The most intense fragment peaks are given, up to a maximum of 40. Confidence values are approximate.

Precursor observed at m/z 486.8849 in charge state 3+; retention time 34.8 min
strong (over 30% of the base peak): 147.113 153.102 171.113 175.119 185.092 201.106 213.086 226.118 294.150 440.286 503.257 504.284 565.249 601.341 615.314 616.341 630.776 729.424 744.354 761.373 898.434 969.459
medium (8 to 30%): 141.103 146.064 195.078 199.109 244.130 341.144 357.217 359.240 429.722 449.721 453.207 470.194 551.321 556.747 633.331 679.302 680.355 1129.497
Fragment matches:
y1 +R 175.12
y3 +AI 359.24
y5 +NQ 601.34
y6 +C(cam) 761.37
y7 +H 898.43
y7(2+) 449.72
y8 +A 969.46
y9 +C(cam) 1129.50
y9(2+) 565.25
y10(2+) +M 630.78
y11(2+) +P 679.30
b2 +TP 199.11
y6-NH3 744.35
y9-NH3(2+) 556.75
a2 171.11
Suggested sequence: TPMC(cam)AHC(cam)NQAIR
Reliability: confident, 99%
PTMs: carbamidomethylation on C4 and carbamidomethylation on C7; Calculated mass: 1457.6326 Da; Bonds covered: 9 of 11; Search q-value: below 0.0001

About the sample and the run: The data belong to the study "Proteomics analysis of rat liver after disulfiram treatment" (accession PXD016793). Origin (species): Rattus norvegicus. Protease: trypsin. Measured on Q Exactive (HCD).